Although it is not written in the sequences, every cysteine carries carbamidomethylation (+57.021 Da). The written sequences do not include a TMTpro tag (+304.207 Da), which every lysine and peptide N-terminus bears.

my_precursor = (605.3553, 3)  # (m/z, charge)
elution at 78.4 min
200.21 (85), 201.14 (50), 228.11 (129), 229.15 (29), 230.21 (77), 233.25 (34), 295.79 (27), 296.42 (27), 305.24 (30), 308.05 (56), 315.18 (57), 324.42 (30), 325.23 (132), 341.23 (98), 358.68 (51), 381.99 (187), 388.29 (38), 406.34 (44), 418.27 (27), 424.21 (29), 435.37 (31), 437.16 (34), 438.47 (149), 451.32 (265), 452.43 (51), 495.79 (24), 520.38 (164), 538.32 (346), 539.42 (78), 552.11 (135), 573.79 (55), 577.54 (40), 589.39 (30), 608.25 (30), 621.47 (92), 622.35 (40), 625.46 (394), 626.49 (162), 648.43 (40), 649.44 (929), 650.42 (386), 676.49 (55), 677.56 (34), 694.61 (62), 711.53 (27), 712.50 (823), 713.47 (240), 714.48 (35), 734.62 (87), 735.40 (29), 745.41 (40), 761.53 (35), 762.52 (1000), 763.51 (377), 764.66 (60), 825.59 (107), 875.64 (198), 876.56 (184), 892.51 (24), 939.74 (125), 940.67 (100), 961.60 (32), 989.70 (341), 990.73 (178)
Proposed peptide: TNELINISSSK
Confidence: 99%
Modifications: only the fixed ones; Molecular formula: C66[13C]14H138N16[15N]4O26; Calculated mass: 1813.0442 Da; Error: -0.1 ppm; Backbone bonds with an ion: 10 of 10; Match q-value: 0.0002; Source protein: Golgin subfamily A member 4 (GOLGA4, Q13439); Location: 1232-1242; Organism: Homo sapiens; Precursor neutral mass: 1813.044 Da
What each peak is: 325.23 -> b3++ | 381.99 -> b4++ | 406.34 -> b1 | 438.47 -> b5++ | 451.32 -> y1 | 452.43 -> y1 iso1 | 520.38 -> b2 | 538.32 -> y2 | 539.42 -> y2 iso1 | 552.11 -> b7++ | 621.47 -> a3 | 625.46 -> y3 | 626.49 -> y3 iso1 | 649.44 -> b3 | 650.42 -> b3 iso1 | 712.50 -> y4 | 713.47 -> y4 iso1 | 762.52 -> b4 | 763.51 -> b4 iso1 | 825.59 -> y5 | 875.64 -> b5 | 939.74 -> y6 | 989.70 -> b6 | 990.73 -> b6 iso1

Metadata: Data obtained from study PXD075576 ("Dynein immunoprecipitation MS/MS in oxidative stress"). The sample material stems from Homo sapiens. The study examines how oxidative stress triggers dynein-driven perinuclear clustering of organelles and whether this changes dynein's protein interactions. Dynein was immunoprecipitated from human cells under oxidative stress and control conditions, and co-precipitated proteins were quantified by TMT multiplexing. Cleavage enzyme: trypsin. Run on Orbitrap Eclipse, fragmented with HCD. Expect fragment mass errors of up to 0.5 m/z.